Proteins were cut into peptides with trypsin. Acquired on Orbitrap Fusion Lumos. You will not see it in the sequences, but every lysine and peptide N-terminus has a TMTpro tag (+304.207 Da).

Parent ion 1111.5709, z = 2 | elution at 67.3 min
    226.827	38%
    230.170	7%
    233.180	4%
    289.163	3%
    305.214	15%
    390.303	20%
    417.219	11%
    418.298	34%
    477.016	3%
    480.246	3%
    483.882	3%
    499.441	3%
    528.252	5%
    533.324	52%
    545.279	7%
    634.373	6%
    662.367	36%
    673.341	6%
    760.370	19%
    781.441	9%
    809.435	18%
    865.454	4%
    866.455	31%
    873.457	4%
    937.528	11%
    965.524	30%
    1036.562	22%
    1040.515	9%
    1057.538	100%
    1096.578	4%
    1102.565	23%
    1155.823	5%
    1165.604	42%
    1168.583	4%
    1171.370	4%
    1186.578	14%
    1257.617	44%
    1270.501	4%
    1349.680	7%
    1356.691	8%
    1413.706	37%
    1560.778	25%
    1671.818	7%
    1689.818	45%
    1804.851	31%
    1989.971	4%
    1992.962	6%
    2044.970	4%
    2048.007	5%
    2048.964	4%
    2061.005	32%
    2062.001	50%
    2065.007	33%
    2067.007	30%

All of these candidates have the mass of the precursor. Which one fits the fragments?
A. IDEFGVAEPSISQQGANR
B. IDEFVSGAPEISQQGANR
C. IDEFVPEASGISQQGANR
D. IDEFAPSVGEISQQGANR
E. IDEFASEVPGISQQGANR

A, i.e. IDEFGVAEPSISQQGANR. Matches (b and y ions) = 24 for A, 16 for B, 16 for C, 16 for D and 16 for E.

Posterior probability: 99%
Fragment ions:
289.163	y2
305.214	tag ion
390.303	a1
417.219	y4
418.298	b1
528.252	y5-17
533.324	b2
545.279	y5
634.373	a3
662.367	b3
673.341	y6
760.370	y7
781.441	a4
809.435	b4
866.455	b5
873.457	y8
937.528	a6
965.524	b6
1036.562	b7
1040.515	y10-17
1057.538	y10
1102.565	p-18^2
1165.604	b8
1186.578	y11
1257.617	y12
1349.680	b10
1356.691	y13
1413.706	y14
1560.778	y15
1671.818	y16-18
1689.818	y16
1804.851	y17
2048.007	b17